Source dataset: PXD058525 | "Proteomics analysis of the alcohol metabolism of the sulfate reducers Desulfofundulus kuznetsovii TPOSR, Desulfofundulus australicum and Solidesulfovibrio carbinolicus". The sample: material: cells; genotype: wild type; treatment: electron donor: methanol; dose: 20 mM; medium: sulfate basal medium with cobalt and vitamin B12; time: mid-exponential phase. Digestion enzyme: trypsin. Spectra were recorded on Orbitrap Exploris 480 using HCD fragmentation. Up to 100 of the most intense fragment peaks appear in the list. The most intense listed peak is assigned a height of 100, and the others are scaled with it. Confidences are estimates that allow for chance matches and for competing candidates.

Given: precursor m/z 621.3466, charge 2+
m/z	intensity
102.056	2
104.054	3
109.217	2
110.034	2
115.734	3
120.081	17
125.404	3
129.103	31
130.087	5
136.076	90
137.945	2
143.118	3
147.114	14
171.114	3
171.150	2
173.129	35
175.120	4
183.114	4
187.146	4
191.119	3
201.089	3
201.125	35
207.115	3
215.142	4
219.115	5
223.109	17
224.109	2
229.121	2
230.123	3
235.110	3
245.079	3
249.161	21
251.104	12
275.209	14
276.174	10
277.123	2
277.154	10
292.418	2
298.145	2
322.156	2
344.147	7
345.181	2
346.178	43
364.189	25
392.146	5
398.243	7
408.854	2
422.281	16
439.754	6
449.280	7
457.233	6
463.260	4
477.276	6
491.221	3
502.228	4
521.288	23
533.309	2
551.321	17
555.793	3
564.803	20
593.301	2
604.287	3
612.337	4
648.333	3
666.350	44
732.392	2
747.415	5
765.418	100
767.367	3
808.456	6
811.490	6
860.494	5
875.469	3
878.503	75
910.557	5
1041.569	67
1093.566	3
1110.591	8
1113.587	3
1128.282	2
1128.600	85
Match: ISYLVDEFKK
Chance of being right: 0.99
Modified residues: none | Molecular formula: C59H92N12O17 | Intensity explained: 88% | Protein: Chaperone protein DnaK (dnaK, A0A4P6HJ80) | Residues: 230-239 | Precursor neutral mass: 1240.679 Da | Termini: one end was not made by the enzyme
Explained peaks:
immonium E: 102.056
immonium F: 120.081
y1-H2O: 129.103
y1-NH3: 130.087
immonium Y: 136.076
y1: 147.114
a2: 173.129
b2-H2O: 183.114
b2: 201.125
int SY-CO: 223.109
int DE: 245.079
int YL-CO: 249.161
int SY: 251.104
y2: 275.209
int FK: 276.174
int YL: 277.154
int VDE: 344.147
b3-H2O: 346.178
b3: 364.189
int DEF: 392.146
y3: 422.281
y7²⁺: 439.754
a4: 449.280
int LVDE: 457.233
int SYLV: 463.260
b4: 477.276
y8²⁺: 521.288
y4-H2O: 533.309
y4: 551.321
y9-H2O²⁺: 555.793
y9²⁺: 564.803
parent-H2O²⁺: 612.337
y5-H2O: 648.333
y5: 666.350
y6-H2O: 747.415
y6: 765.418
y7-H2O: 860.494
y7: 878.503
y8: 1041.569
y9-H2O: 1110.591
y9: 1128.600